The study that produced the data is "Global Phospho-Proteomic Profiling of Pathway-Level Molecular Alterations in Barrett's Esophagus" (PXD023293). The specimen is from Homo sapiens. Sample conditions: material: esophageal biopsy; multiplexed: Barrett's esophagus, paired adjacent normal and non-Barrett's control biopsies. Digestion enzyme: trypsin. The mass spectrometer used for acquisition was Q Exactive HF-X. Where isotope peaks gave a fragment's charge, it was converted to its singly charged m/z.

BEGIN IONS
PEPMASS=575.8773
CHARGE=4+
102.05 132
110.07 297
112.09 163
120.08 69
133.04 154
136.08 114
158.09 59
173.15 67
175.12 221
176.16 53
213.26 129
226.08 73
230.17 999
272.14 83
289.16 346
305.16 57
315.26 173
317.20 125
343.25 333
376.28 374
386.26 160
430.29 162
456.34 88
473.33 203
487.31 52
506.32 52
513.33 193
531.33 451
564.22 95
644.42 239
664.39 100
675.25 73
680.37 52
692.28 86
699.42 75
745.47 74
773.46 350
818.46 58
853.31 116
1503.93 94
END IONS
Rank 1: [TMT6plex]-LPK[TMT6plex]PPVGPK[TMT6plex]PEPK[TMT6plex] [90%]
Error: -0.1 ppm
Cleavages seen: 5 of 12
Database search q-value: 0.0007
Source protein: Signal-transducing adaptor protein 2 (STAP2, Q9UGK3)
Residues: 348-360
Species: Homo sapiens
Peak identities: 102.05 = imm. E; 230.17 = tag ion; 315.26 = a1+; 343.25 = b1+; 376.28 = y1+; 473.33 = y2+; 699.42 = y4+; 1503.93 = y10+